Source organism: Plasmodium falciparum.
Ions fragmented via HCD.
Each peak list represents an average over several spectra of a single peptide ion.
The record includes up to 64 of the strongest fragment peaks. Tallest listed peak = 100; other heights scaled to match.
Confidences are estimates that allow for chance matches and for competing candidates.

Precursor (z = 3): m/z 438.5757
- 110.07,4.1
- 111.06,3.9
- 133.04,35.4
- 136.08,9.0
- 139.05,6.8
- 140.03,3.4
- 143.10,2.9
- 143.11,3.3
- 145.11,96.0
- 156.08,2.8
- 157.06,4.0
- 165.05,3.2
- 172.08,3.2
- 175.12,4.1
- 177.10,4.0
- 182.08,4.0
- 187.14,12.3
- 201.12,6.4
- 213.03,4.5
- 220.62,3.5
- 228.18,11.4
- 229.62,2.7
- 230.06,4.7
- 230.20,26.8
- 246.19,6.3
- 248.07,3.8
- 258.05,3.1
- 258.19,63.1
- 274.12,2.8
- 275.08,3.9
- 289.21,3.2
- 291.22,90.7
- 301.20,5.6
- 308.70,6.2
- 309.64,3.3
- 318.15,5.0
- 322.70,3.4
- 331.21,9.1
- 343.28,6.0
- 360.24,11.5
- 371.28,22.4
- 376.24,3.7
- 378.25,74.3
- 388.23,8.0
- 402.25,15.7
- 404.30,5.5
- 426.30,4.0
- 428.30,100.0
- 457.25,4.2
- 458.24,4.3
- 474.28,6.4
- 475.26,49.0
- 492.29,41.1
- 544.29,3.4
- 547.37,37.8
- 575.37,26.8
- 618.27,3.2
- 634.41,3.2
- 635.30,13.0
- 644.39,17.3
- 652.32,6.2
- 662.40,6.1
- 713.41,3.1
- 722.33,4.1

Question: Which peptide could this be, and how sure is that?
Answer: (+144.10)-LIGFSC(+57.02)NSK(+144.10) (confident)

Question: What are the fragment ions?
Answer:
mz,ion
133.04,imm C(cam)
145.11,cleaved tag
230.06,SC(+57.02)-H2O internal
230.20,a1
248.07,SC(+57.02) internal
258.19,b1
275.08,C(+57.02)N internal
291.22,y1
318.15,y4-NH3 2+
343.28,a2
360.24,y2-H2O
371.28,b2
378.25,y2
428.30,b3
474.28,y3-H2O
475.26,y3-NH3
492.29,y3
547.37,a4
575.37,b4
634.41,a5
635.30,y4-NH3
644.39,b5-H2O
652.32,y4
662.40,b5
722.33,y5-NH3

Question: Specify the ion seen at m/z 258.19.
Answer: Peak at m/z 258.19, assigned b1: the first residue (L), charge 1+.

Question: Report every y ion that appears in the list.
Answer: y1, y2, y3 and y4.

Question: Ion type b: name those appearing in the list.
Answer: b1, b2, b3, b4 and b5.